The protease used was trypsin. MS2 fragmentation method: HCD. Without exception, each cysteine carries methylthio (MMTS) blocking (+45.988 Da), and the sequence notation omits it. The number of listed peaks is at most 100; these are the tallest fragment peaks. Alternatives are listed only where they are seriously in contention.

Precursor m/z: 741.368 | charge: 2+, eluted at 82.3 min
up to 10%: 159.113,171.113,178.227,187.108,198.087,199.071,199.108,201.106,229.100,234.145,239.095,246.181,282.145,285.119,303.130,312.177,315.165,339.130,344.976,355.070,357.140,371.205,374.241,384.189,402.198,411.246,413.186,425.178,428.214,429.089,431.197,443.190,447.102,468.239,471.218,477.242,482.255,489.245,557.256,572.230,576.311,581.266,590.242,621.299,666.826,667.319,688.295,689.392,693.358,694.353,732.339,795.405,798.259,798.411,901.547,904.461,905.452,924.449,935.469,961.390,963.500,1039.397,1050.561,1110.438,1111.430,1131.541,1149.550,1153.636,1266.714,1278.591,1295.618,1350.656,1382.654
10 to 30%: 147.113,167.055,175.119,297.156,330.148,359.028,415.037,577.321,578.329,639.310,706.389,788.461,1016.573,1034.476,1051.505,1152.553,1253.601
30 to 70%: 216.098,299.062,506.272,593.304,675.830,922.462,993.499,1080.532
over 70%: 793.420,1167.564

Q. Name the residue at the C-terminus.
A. Arginine, R.

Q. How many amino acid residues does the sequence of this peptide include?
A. The peptide is 14 residues long.

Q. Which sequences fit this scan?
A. VSQSSAESLSPSFR [99%]

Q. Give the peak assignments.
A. 175.119 y1 | 506.272 y4 | 593.304 y5 | 706.389 y6 | 793.420 y7 | 922.462 y8 | 993.499 y9 | 1080.532 y10 | 1167.564 y11 | 1295.618 y12 | 1382.654 y13 | 187.108 b2 | 315.165 b3 | 402.198 b4 | 489.245 y4-NH3 | 1149.550 y11-H2O | 1278.591 y12-NH3 | 639.310 y12-H2O^2+ | 297.156 b3-H2O | 384.189 b4-H2O | 471.218 b5-H2O | 159.113 a2 | 198.087 internal SQ-H2O | 216.098 internal SQ | 285.119 internal SQS-H2O | 303.130 internal SQS
Apparently also in the isolation window: MPTTQETDGFQVK, 2+, precursor 741.35. Ions: 147.113 y1 | 229.100 b2 | 246.181 y2 | 330.148 b3 | 374.241 y3 | 431.197 b4 | 578.329 y5 | 688.295 b6 | 693.358 y6 | 961.390 b9 | 1051.505 y9 | 1152.553 y10 | 1253.601 y11 | 1350.656 y12